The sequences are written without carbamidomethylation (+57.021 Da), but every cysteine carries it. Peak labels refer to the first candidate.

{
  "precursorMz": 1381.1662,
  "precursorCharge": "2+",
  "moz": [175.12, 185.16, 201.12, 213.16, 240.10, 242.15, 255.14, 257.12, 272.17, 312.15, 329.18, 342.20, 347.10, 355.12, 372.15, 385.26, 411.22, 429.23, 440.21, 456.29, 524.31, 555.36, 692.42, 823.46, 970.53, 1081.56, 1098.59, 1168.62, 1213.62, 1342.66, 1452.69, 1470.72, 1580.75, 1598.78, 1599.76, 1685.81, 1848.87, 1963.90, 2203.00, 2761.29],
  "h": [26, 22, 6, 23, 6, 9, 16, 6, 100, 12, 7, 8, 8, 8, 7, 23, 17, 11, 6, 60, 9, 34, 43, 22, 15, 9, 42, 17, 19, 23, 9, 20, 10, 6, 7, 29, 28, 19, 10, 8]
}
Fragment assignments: y1 +R at 175.12, y2 +P at 272.17, y3 +I at 385.26, y4 +A at 456.29, y5 +V at 555.36, y6 +H at 692.42, y7 +M at 823.46, y8 +F at 970.53, y9 +Q at 1098.59, y10 +D at 1213.62, y11 +E at 1342.66, y12 +Q at 1470.72, y13 +Q at 1598.78, y14 +S at 1685.81, y15 +Y at 1848.87, y16 +D at 1963.90, b2 +LV at 213.16, b3 +E at 342.20, b4 +S at 429.23, y2-NH3 at 255.14, y9-NH3 at 1081.56, y18-NH3 at 2203.00, b4-H2O at 411.22, b5-H2O at 524.31, a2 at 185.16, int. SL at 201.12, int. LQ at 242.15, int. QQ at 257.12, int. SLQ at 329.18, int. QQD at 372.15
Best hit: LVESLQQDYSQQEDQFMHVAIPR
Reliability: 99%
Runners-up: none
Mods: none | Elemental formula: C120H185N33O40S | Theoretical neutral mass: 2760.3177 Da | Error: +0.0 ppm | Matched intensity: 88% | Backbone bonds with an ion: 19 of 22 | Organism: Spodoptera frugiperda | Precursor neutral mass: 2760.318 Da

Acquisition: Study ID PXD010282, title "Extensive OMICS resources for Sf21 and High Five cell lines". Species listed for the study: Spodoptera frugiperda and Trichoplusia ni. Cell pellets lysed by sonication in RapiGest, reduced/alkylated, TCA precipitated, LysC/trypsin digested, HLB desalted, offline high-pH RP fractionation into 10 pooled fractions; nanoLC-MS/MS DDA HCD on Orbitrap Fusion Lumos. Recorded for this sample: strain: Sf21; material: cells; extract: tryptic peptides, high pH reversed-phase prefractionated; method: MaxQuant Andromeda peak list, HCD FTMS. Proteolysis: trypsin. These are deconvoluted peaks, so an ion of higher charge, the precursor included, can appear at its 1+ m/z.